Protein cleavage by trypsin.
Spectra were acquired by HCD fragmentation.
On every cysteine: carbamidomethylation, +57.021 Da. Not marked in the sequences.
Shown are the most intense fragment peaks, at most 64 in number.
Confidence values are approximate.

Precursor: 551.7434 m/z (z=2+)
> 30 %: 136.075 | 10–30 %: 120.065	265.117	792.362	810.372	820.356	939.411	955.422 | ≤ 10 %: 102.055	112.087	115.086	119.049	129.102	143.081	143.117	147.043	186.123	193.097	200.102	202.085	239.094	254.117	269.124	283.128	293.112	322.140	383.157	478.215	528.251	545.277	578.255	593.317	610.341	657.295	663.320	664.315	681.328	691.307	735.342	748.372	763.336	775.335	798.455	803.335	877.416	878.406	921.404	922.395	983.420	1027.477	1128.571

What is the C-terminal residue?
Threonine (T).

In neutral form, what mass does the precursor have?
M = (m/z − 1.00728) × 2 = 1101.472 Da.

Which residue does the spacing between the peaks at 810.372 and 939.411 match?
Observed 129.039, residue mass 129.043, matched to glutamate (E).

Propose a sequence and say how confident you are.
YEERQGGYT 0.99

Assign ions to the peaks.
imm. Y at 136.075 | b7 at 820.356 | a8 at 955.422 | a2 at 265.117 | y7 at 810.372 | y1 at 120.065 | y7-H2O at 792.362 | y8 at 939.411 | y1-H2O at 102.055 | y6-H2O at 663.320 | b8 at 983.420 | b2 at 293.112 | y6 at 681.328 | b4 at 578.255 | b7-NH3 at 803.335 | y2 at 283.128 | y8-H2O at 921.404 | y3-H2O at 322.140 | y8-NH3 at 922.395 | a6 at 735.342 | b6 at 763.336 | imm. R-NH3 at 112.087

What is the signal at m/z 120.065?
m/z 120.065 is assigned as y1, that is, the last residue (T), charge 1+.